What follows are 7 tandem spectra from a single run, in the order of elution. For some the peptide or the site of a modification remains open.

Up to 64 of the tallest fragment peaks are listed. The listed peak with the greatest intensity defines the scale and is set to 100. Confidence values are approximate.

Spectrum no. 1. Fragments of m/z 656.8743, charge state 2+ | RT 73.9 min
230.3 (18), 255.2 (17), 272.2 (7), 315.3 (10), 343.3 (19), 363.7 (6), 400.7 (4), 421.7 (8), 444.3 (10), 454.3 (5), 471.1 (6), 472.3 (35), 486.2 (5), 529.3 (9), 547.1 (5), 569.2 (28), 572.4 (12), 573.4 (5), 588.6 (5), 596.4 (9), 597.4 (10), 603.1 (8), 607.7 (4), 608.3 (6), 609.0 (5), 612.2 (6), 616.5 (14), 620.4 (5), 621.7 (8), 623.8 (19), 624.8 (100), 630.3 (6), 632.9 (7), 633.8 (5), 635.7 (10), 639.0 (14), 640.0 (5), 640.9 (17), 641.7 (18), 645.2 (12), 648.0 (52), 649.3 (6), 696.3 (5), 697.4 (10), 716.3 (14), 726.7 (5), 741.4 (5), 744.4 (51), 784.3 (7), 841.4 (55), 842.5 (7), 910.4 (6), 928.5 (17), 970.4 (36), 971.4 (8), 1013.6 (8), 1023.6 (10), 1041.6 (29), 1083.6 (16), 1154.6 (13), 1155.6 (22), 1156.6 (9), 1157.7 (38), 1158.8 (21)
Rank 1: (tmt)-LEGSQPSLPR
Estimated probability: 0.99
Calculated mass: 1311.7350 Da; Backbone bonds with an ion: 7 of 9; Taxon: Paratrimastix pyriformis; Order not fixed by the main ion series: P6-S7, P9-R10
Explained peaks: [(272.2, "y(2) +PR"), (569.2, "y(5) +PSL"), (697.4, "y(6) +Q"), (784.3, "y(7) +S"), (841.4, "y(8) +G"), (970.4, "y(9) +E"), (343.3, "b(1) +(tmt)-L"), (529.3, "b(3) +EG"), (616.5, "b(4) +S"), (744.4, "b(5) +Q"), (928.5, "b(7) +PS"), (1041.6, "b(8) +L"), (255.2, "y(2)-17"), (1023.6, "b(8)-18"), (315.3, "a(1)"), (444.3, "a(2)"), (1013.6, "a(8)"), (472.3, "y(4) or b(2)"), (648.0, "precursor-18(2+)"), (842.5, "y(8)+i"), (971.4, "y(9)+i")]

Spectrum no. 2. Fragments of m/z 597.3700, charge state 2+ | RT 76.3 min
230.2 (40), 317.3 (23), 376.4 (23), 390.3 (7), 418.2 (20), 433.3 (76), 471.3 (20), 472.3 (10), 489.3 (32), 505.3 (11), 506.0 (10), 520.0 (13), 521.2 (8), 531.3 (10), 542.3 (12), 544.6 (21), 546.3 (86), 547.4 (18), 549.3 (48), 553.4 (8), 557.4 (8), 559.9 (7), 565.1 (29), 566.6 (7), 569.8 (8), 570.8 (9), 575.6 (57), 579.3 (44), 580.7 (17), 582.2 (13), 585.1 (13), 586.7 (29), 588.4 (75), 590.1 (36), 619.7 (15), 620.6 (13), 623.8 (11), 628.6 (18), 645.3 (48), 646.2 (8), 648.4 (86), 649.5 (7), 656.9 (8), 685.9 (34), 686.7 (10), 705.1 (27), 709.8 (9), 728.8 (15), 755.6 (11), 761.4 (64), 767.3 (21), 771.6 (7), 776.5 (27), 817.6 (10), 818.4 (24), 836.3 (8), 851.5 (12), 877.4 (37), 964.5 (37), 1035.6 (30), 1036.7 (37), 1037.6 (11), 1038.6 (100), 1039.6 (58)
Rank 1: (tmt)-STMVIGK(tmt)
Estimated probability: 0.99
Calculated mass: 1192.7255 Da; Backbone bonds with an ion: 6 of 6; Taxon: Paratrimastix pyriformis; Termini: one end was not made by the enzyme; Order not fixed by the main ion series: none
Explained peaks: [(376.4, "y(1) +K(tmt)"), (433.3, "y(2) +G"), (546.3, "y(3) +I"), (645.3, "y(4) +V"), (776.5, "y(5) +M"), (877.4, "y(6) +T"), (317.3, "b(1) +(tmt)-S"), (418.2, "b(2) +T"), (549.3, "b(3) +M"), (648.4, "b(4) +V"), (761.4, "b(5) +I"), (818.4, "b(6) +G"), (531.3, "b(3)-18"), (390.3, "a(2)"), (588.4, "precursor-18(2+)"), (547.4, "y(3)+i"), (646.2, "y(4)+i"), (649.5, "b(4)+i")]

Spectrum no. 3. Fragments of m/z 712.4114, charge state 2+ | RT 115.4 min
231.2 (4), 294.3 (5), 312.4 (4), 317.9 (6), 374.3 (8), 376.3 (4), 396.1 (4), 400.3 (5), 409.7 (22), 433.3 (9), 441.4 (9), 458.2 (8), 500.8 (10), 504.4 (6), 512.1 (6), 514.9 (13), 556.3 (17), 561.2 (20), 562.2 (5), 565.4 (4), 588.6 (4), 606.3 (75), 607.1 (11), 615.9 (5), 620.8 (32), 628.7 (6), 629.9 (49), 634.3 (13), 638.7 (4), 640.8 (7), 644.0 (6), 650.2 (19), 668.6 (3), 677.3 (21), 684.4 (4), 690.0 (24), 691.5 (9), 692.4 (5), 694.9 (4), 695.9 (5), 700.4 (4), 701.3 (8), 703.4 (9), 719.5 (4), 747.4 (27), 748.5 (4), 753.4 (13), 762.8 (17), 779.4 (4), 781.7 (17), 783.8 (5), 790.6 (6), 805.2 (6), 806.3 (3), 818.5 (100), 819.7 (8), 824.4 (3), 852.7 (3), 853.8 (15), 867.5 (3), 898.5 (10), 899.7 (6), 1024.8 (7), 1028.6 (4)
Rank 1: (tmt)-VAPHLAPITEF
Estimated probability: 0.99
Calculated mass: 1422.8074 Da; Backbone bonds with an ion: 6 of 10; Taxon: Paratrimastix pyriformis; Termini: one end was not made by the enzyme; Order not fixed by the main ion series: V1-A2, P3-H4, P7-I8, T9-E10
Explained peaks: [(396.1, "y(3) +TEF"), (606.3, "y(5) +PI"), (677.3, "y(6) +A"), (400.3, "b(2) +(tmt)-VA"), (634.3, "b(4) +PH"), (747.4, "b(5) +L"), (818.5, "b(6) +A"), (409.7, "b(6)(2+)"), (1028.6, "b(8) +PI"), (514.9, "b(8)(2+)"), (629.9, "b(10)(2+) +TE"), (620.8, "b(10)-18(2+)"), (703.4, "precursor-18(2+)"), (607.1, "y(5)+i"), (748.5, "b(5)+i")]

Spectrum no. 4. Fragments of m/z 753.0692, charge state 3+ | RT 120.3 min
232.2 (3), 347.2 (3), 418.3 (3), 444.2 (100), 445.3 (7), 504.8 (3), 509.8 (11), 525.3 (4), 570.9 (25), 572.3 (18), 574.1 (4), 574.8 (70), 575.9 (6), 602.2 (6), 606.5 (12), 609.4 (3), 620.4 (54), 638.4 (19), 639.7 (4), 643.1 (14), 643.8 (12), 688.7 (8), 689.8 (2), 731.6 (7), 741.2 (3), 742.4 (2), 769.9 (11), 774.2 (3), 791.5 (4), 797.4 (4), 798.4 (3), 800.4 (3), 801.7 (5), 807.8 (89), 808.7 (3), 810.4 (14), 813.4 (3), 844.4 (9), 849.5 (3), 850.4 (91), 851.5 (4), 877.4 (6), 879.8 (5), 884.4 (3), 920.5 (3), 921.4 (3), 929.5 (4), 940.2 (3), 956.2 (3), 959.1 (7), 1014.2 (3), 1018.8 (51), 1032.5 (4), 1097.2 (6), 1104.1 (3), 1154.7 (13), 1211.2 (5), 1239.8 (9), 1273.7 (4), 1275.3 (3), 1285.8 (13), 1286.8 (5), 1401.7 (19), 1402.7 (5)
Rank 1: (tmt)-TGHIPGSFNVPFGSLVAN(deam)GR
Estimated probability: 0.98
Calculated mass: 2256.1854 Da; Backbone bonds with an ion: 9 of 19; Taxon: Paratrimastix pyriformis; Order not fixed by the main ion series: G2-H3, P5-S7, F8-N9, P11-V16, G19-R20
Explained peaks: [(232.2, "y(2) +GR"), (347.2, "y(3) +N(deam)"), (418.3, "y(4) +A"), (1018.8, "y(10)"), (509.8, "y(10)(2+)"), (810.4, "y(16)(2+)"), (643.1, "y(19)(3+) +GHI"), (525.3, "b(3) +(tmt)-TGH"), (638.4, "b(4) +I"), (879.8, "b(7) +PGS"), (570.9, "b(9)(2+) +FN"), (1239.8, "b(10) +V"), (620.4, "b(10)(2+)"), (920.5, "b(16)(2+)"), (956.2, "b(17)(2+) +A")]

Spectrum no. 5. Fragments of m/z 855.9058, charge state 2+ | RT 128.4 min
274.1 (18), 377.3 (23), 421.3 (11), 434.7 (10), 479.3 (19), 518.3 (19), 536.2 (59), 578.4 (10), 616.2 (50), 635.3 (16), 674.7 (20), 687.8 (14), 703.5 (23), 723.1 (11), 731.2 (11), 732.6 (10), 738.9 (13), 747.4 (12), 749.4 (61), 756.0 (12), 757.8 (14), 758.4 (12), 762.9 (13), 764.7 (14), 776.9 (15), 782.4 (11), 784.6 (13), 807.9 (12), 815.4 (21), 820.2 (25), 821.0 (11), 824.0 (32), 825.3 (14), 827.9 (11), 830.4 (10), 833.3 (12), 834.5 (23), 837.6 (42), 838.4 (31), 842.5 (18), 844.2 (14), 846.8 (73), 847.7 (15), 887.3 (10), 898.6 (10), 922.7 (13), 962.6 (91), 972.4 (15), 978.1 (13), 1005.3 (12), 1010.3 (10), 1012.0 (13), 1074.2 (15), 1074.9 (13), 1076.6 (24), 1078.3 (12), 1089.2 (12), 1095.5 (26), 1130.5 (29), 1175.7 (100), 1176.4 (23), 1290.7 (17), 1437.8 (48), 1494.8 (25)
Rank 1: (tmt)-SWLSC(cam)VNVDM(ox)GPT
Estimated probability: 0.99
Calculated mass: 1709.7956 Da; Backbone bonds with an ion: 8 of 12; Taxon: Paratrimastix pyriformis; Termini: one end was not made by the enzyme; Order not fixed by the main ion series: S1-L3, C5-V6, P12-T13
Explained peaks: [(274.1, "y(3) +GPT"), (421.3, "y(4) +M(ox)"), (536.2, "y(5) +D"), (635.3, "y(6) +V"), (749.4, "y(7) +N"), (1095.5, "y(10) +SC(cam)V"), (616.2, "b(3) +(tmt)-SWL"), (703.5, "b(4) +S"), (962.6, "b(6) +C(cam)V"), (1076.6, "b(7) +N"), (1175.7, "b(8) +V"), (1290.7, "b(9) +D"), (1437.8, "b(10) +M(ox)"), (1494.8, "b(11) +G"), (518.3, "y(5)-18"), (846.8, "precursor-18(2+)")]

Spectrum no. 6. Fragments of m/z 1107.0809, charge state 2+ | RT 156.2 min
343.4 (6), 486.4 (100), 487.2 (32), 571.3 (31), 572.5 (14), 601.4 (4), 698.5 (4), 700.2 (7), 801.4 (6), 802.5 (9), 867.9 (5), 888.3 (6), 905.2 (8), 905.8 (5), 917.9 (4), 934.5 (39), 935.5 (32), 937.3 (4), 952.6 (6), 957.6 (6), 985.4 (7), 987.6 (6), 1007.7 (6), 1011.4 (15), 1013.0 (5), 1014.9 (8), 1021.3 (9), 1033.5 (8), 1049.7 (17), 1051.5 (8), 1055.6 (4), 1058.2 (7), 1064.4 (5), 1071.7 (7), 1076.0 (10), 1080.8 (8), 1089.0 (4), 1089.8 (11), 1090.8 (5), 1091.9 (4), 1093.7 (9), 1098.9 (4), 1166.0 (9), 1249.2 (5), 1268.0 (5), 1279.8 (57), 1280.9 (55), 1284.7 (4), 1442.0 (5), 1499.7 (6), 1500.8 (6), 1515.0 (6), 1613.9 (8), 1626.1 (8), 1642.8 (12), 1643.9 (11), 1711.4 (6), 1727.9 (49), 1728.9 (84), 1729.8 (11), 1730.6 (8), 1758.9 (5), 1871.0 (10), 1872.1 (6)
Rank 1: (tmt)-LLDETSYLN(deam)GYIDPLTR
Estimated probability: 0.99
Calculated mass: 2212.1466 Da; Backbone bonds with an ion: 9 of 16; Taxon: Paratrimastix pyriformis; Order not fixed by the main ion series: L2-D3, E4-T5, S6-Y7, G10-Y11, P14-R17
Explained peaks: [(486.4, "y(4)"), (601.4, "y(5) +D"), (934.5, "y(8) +GYI"), (1049.7, "y(9) +N(deam)"), (1642.8, "y(14)"), (1871.0, "y(16) +LD"), (343.4, "b(1) +(tmt)-L"), (571.3, "b(3) +LD"), (801.4, "b(5) +ET"), (1051.5, "b(7) +SY"), (1279.8, "b(9) +LN(deam)"), (1499.7, "b(11) +GY"), (1727.9, "b(13) +ID"), (1033.5, "b(7)-18"), (487.2, "y(4)+i"), (572.5, "b(3)+i"), (1280.9, "b(9)+i"), (1500.8, "b(11)+i"), (1643.9, "y(14)+i"), (1872.1, "y(16)+i")]

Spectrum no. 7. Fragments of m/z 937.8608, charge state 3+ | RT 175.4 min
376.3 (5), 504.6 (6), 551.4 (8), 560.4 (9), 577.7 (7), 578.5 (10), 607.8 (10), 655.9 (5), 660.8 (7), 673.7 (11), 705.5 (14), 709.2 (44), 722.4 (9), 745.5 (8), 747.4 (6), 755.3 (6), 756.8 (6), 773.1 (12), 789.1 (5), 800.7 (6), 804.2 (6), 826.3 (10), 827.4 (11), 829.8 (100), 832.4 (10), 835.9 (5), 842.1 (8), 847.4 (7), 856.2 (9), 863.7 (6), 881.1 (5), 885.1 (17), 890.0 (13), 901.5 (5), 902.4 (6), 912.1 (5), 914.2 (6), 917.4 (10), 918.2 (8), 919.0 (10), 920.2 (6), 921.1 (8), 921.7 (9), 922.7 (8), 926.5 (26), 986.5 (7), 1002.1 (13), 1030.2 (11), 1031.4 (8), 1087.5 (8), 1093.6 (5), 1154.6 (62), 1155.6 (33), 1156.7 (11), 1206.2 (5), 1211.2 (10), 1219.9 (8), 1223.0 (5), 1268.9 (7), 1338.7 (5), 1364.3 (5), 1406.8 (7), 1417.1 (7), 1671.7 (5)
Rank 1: (tmt)-LQIYAVDSLLAQLPAC(cam)PNVQ(deam)LVR
Estimated probability: 0.40
Runners-up: (tmt)-LQIYAVDSLLAQLPAC(cam)PN(deam)VQLVR 0.40
The doubt is over which residue is modified.
Explained peaks (top candidate): [(826.3, "y(7)"), (986.5, "y(8) +C(cam)"), (1154.6, "y(10) +PA"), (577.7, "y(10)(2+)"), (747.4, "b(4)"), (917.4, "b(6) +AV"), (560.4, "b(8)(2+) +DS"), (709.2, "b(11)(2+) +LLA"), (773.1, "b(12)(2+) +Q"), (829.8, "b(13)(2+) +L"), (1155.6, "y(10)+i")]

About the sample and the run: The sample is from Paratrimastix pyriformis. The study maps the subcellular proteome of the free-living anaerobic flagellate Paratrimastix pyriformis, which has reduced mitochondria, using LOPIT. Differential centrifugation fractions were TMT-labelled, pooled into one multiplex and split into high-pH reversed-phase fractions, to assign proteins to organelles including those of one-carbon folate metabolism. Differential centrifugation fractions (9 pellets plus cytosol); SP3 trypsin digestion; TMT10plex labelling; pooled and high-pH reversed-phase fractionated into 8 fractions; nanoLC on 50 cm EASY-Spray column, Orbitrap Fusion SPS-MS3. The sample: material: cells; tmt channels: differential centrifugation subcellular fractions (LOPIT). Digestion was done with trypsin. Fragmentation was carried out by CID, with Orbitrap Fusion as the instrument. Fragments were measured at unit resolution, so match them within 0.5 m/z.